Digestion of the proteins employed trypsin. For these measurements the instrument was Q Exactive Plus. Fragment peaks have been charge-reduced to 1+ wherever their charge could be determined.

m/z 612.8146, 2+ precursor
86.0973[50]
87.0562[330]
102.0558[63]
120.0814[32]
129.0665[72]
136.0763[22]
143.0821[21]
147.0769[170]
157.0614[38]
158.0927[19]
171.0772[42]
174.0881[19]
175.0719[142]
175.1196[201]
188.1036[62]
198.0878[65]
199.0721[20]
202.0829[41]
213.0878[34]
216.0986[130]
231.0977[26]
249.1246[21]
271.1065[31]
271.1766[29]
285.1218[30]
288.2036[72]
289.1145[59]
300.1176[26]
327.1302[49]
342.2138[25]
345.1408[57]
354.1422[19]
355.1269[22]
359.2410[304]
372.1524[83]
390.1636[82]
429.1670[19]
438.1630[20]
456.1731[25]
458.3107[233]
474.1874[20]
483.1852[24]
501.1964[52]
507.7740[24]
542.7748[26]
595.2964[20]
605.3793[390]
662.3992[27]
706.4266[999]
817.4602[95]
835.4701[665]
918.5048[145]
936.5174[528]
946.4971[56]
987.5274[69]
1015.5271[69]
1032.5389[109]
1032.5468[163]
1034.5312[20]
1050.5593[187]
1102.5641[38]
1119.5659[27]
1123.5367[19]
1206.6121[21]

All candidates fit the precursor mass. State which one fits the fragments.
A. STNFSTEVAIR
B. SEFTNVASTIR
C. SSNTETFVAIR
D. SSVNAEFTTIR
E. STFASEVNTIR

Which one? C, SSNTETFVAIR. Tally of matched b and y ions: 4 for A, 2 for B, 12 for C, 4 for D and 2 for E.

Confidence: high, 99%
Peaks accounted for: 175.1196 [y1]; 288.2036 [y2]; 359.2410 [y3]; 458.3107 [y4]; 605.3793 [y5]; 706.4266 [y6]; 835.4701 [y7]; 936.5174 [y8]; 1050.5593 [y9]; 175.0719 [b2]; 289.1145 [b3]; 390.1636 [b4]; 158.0927 [y1-NH3]; 271.1766 [y2-NH3]; 342.2138 [y3-NH3]; 817.4602 [y7-H2O]; 918.5048 [y8-H2O]; 1032.5468 [y9-H2O]; 157.0614 [b2-H2O]; 271.1065 [b3-H2O]; 372.1524 [b4-H2O]; 501.1964 [b5-H2O]; 147.0769 [a2]; 174.0881 [internal-SN-CO]; 188.1036 [internal-NT-CO]; 198.0878 [internal-NT-H2O]; 202.0829 [internal-SN]; 213.0878 [internal-TE-H2O]; 216.0986 [internal-NT]; 231.0977 [internal-TE]; 249.1246 [internal-TF]; 327.1302 [internal-NTE-H2O]; 345.1408 [internal-NTE]; 86.0973 [imm(L/I)]; 87.0562 [imm(N)]; 102.0558 [imm(E)]; 120.0814 [imm(F)]